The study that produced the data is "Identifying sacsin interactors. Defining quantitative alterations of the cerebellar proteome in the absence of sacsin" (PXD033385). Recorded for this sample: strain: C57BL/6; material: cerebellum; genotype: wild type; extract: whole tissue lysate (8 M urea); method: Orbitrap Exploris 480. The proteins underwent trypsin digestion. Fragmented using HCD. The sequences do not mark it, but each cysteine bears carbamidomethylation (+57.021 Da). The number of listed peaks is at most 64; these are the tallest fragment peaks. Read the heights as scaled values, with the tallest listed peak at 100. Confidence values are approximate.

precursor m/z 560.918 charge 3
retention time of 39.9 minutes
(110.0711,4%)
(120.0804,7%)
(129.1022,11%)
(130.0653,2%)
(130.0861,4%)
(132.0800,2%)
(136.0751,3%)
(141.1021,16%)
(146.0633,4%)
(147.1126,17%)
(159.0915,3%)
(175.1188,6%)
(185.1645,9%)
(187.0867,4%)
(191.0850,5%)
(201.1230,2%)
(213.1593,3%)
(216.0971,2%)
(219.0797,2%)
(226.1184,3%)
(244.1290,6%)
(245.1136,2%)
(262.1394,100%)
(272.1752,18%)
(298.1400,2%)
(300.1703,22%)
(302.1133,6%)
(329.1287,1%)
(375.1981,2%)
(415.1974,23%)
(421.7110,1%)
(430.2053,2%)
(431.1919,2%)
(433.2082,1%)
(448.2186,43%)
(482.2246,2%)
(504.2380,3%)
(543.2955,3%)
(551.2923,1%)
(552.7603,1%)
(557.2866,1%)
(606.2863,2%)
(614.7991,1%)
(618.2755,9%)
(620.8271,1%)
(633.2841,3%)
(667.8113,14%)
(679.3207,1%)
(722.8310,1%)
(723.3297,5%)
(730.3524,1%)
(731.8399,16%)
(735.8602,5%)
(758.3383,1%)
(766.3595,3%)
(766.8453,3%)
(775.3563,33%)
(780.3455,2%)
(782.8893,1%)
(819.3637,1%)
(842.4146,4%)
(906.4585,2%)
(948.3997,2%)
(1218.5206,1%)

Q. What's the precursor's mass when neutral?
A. M = (m/z − 1.00728) × 3 = 1679.732 Da.

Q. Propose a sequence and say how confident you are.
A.
  MSQVMREWEEAER - confident, 99%

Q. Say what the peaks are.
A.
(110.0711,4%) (?)
(120.0804,7%) (?)
(129.1022,11%) (?)
(130.0653,2%) (?)
(130.0861,4%) (?)
(132.0800,2%) (?)
(136.0751,3%) (?)
(141.1021,16%) (?)
(146.0633,4%) (?)
(147.1126,17%) (?)
(159.0915,3%) (immonium W)
(175.1188,6%) (y1+)
(185.1645,9%) (?)
(187.0867,4%) (?)
(191.0850,5%) (a2+)
(201.1230,2%) (?)
(213.1593,3%) (?)
(216.0971,2%) (?)
(219.0797,2%) (b2+)
(226.1184,3%) (?)
(244.1290,6%) (?)
(245.1136,2%) (?)
(262.1394,100%) (?)
(272.1752,18%) (?)
(298.1400,2%) (?)
(300.1703,22%) (?)
(302.1133,6%) (?)
(329.1287,1%) (b3-H2O+)
(375.1981,2%) (y3+)
(415.1974,23%) (?)
(421.7110,1%) (?)
(430.2053,2%) (?)
(431.1919,2%) (?)
(433.2082,1%) (?)
(448.2186,43%) (?)
(482.2246,2%) (?)
(504.2380,3%) (y4+)
(543.2955,3%) (?)
(551.2923,1%) (?)
(552.7603,1%) (y8++)
(557.2866,1%) (?)
(606.2863,2%) (?)
(614.7991,1%) (?)
(618.2755,9%) (y9++)
(620.8271,1%) (?)
(633.2841,3%) (y5+)
(667.8113,14%) (y10++)
(679.3207,1%) (?)
(722.8310,1%) (y11-H2O++)
(723.3297,5%) (y11-NH3++)
(730.3524,1%) (?)
(731.8399,16%) (y11++)
(735.8602,5%) (?)
(758.3383,1%) (?)
(766.3595,3%) (?)
(766.8453,3%) (y12-NH3++)
(775.3563,33%) (y12++)
(780.3455,2%) (?)
(782.8893,1%) (?)
(819.3637,1%) (y6+)
(842.4146,4%) (?)
(906.4585,2%) (?)
(948.3997,2%) (y7+)
(1218.5206,1%) (y9-NH3+)

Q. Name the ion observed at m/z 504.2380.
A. The annotation at m/z 504.2380 is y4+, which stands for the last 4 residues (EAER), charge 1+.

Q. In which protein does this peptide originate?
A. Amyloid-beta precursor protein (APP, P05067, Homo sapiens), residues 406 to 418; it is shared, with other genes numbering 1.